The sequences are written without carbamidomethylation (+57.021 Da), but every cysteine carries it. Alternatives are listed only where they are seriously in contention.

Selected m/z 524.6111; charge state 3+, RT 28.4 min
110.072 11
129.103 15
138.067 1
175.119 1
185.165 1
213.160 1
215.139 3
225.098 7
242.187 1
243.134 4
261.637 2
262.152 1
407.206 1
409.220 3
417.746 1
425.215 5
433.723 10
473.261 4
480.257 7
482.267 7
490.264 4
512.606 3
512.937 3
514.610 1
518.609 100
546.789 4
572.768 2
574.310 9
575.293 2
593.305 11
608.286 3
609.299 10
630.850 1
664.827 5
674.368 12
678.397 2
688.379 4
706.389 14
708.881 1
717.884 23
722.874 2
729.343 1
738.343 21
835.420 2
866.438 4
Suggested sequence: HSSLPALKEEAFSR
Estimated confidence: 0.99
Competing matches: none found
Elemental formula: C69H110N20O22
Monoisotopic mass: 1570.8104 Da
Precursor error: +0.7 ppm
Matched intensity: 86%
Cleavages seen: 13 of 13
Marked peaks: y(1) (175.119), y(2) (262.152), y(3) (409.220), y(4) (480.257), y(5) (609.299), y(6) (738.343), y(7) (866.438), y(7)++ (433.723), y(8)++ (490.264), y(10)++ (574.310), y(11)++ (630.850), y(12)++ (674.368), y(13)++ (717.884), b(2) (225.098), b(4) (425.215), b(5)++ (261.637), b(6) (593.305), b(7) (706.389), b(8)++ (417.746), b(9)++ (482.267), b(10)++ (546.789), y(13)-H2O++ (708.881), b(4)-H2O (407.206), b(6)-H2O (575.293), b(7)-H2O (688.379), b(9)-H2O++ (473.261), a(7) (678.397), prec-H2O+++ (518.609), internal LK (242.187), H immonium (110.072)

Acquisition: The sample: run type: standard. Fragmentation type: HCD. The sample consists of synthetic peptides.